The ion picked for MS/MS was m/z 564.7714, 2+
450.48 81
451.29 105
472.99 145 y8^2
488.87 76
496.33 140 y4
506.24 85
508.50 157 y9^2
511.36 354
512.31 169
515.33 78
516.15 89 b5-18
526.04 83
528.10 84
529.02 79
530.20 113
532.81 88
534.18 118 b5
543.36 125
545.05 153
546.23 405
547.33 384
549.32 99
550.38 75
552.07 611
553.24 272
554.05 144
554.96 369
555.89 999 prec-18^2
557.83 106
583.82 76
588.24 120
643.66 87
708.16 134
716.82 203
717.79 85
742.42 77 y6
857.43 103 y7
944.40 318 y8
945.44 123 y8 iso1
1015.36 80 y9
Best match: IASDM(+15.99)VSYAR
Confidence: 99%
Also possible: none close
Modifications: oxidation on M5 | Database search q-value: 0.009 | Protein match: 2-isopropylmalate synthase (KP509_03G094500, A0A8T2V5S8) | Residues: 206-215 | Protein's organism: Ceratopteris richardii | Neutral mass: 1127.528 Da

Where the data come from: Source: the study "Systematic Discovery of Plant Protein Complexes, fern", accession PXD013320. Sample source (organism): Ceratopteris richardii. Recorded for this sample: run type: fraction series; material: frond extract; extract: native extract, size exclusion chromatography. Enzyme: trypsin. Spectra from Orbitrap Fusion. Fragments were measured at unit resolution, so match them within 0.5 m/z.